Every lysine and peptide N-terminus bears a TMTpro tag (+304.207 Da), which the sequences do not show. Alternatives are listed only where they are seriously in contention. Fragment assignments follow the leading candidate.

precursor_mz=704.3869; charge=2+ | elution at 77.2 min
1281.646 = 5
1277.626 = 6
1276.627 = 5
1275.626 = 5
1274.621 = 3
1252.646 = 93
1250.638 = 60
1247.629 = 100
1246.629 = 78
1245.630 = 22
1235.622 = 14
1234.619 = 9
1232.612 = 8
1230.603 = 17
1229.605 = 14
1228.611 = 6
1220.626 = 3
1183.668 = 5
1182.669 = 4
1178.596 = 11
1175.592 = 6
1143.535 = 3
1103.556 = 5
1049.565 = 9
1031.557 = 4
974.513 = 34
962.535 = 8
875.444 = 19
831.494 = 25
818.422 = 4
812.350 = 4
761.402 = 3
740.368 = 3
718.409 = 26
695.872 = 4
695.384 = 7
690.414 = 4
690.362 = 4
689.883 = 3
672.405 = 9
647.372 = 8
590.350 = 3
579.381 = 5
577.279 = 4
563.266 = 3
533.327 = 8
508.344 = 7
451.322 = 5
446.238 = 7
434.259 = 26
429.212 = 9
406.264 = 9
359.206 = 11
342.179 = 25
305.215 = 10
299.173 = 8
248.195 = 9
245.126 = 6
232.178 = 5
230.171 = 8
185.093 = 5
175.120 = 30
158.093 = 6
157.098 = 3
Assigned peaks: 175.120 = y1 +R, 359.206 = y3 +PS, 446.238 = y4 +S, 577.279 = y5 +M, 690.362 = y6 +L, 761.402 = y7 +A, 818.422 = y8 +G, 875.444 = y9 +G, 974.513 = y10 +V, 434.259 = b1 +E, 533.327 = b2 +V, 590.350 = b3 +G, 647.372 = b4 +G, 718.409 = b5 +A, 831.494 = b6 +L, 962.535 = b7 +M, 1049.565 = b8 +S, 158.093 = y1-NH3, 245.126 = y2-NH3, 342.179 = y3-NH3, 429.212 = y4-NH3, 1031.557 = b8-H2O, 406.264 = a1, 690.414 = a5, 695.384 = parent-H2O²⁺, 695.872 = parent-NH3²⁺, 299.173 = int(GGAL), 305.215 = intact tag
Putative peptide: EVGGALMSPSR - 0.99
Modifications: only the fixed ones
Chemical formula: C53[13C]7H103N15[15N]2O19S
Calculated mass: 1406.7512 Da
Matched intensity: 37%
Cleavages seen: 9 of 10
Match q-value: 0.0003
Source protein: C2 calcium-dependent domain-containing protein 4C (C2cd4c, Q5HZI2)
Location: 196-206
Species: Mus musculus
Observed mass: 1406.759 Da

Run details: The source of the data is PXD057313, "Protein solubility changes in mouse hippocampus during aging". Sample organism: Mus musculus. Sample conditions: run type: fraction series; material: hippocampus; fraction: 40. The protease here was trypsin. Recorded with HCD fragmentation (instrument: Orbitrap Exploris 480).